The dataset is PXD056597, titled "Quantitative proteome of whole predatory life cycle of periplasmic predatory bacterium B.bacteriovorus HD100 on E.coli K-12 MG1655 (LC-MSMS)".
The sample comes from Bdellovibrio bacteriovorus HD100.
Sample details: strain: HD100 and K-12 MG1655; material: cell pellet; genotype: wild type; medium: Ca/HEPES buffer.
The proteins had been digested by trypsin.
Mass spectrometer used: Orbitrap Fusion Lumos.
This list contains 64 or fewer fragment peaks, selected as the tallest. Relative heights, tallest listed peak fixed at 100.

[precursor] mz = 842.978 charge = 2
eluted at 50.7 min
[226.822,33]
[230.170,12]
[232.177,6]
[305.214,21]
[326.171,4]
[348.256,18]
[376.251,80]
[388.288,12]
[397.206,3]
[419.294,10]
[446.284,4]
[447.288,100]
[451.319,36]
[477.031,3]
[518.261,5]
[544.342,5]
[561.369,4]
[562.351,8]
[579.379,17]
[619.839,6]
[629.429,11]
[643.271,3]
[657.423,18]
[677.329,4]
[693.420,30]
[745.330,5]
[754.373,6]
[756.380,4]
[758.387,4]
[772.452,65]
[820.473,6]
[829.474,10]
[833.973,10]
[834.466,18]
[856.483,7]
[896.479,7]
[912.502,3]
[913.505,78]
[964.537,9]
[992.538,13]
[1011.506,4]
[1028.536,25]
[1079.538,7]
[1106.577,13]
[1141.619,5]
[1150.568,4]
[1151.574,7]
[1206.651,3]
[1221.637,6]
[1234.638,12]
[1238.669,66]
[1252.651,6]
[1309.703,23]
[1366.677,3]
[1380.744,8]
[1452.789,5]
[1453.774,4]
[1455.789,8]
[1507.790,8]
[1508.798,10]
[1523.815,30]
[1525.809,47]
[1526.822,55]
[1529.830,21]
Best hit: [TMTpro]-AAPIDGYNQK[TMTpro]
Chance of being right: 99%
PTMs: a TMTpro tag on the N-terminus and a TMTpro tag on K10
Bonds covered: 9 of 9
Species: Bdellovibrio bacteriovorus
Order not fixed by the main ion series: none
Annotation:
[226.822,33] "?"
[230.170,12] "?"
[232.177,6] "?"
[305.214,21] "whole tag"
[326.171,4] "PID internal"
[348.256,18] "a1"
[376.251,80] "b1"
[388.288,12] "?"
[397.206,3] "APID internal"
[419.294,10] "a2"
[446.284,4] "?"
[447.288,100] "b2"
[451.319,36] "y1"
[477.031,3] "?"
[518.261,5] "?"
[544.342,5] "b3"
[561.369,4] "y2-H2O"
[562.351,8] "y2-NH3"
[579.379,17] "y2"
[619.839,6] "y8^2"
[629.429,11] "a4"
[643.271,3] "?"
[657.423,18] "b4"
[677.329,4] "?"
[693.420,30] "y3"
[745.330,5] "?"
[754.373,6] "?"
[756.380,4] "?"
[758.387,4] "?"
[772.452,65] "b5"
[820.473,6] "?"
[829.474,10] "b6"
[833.973,10] "precursor-H2O^2"
[834.466,18] "precursor-NH3^2"
[856.483,7] "y4"
[896.479,7] "y5-NH3"
[912.502,3] "?"
[913.505,78] "y5"
[964.537,9] "a7"
[992.538,13] "b7"
[1011.506,4] "y6-NH3"
[1028.536,25] "y6"
[1079.538,7] "?"
[1106.577,13] "b8"
[1141.619,5] "y7"
[1150.568,4] "?"
[1151.574,7] "?"
[1206.651,3] "a9"
[1221.637,6] "y8-NH3"
[1234.638,12] "b9"
[1238.669,66] "y8"
[1252.651,6] "?"
[1309.703,23] "y9"
[1366.677,3] "?"
[1380.744,8] "?"
[1452.789,5] "?"
[1453.774,4] "?"
[1455.789,8] "?"
[1507.790,8] "?"
[1508.798,10] "?"
[1523.815,30] "?"
[1525.809,47] "?"
[1526.822,55] "?"
[1529.830,21] "?"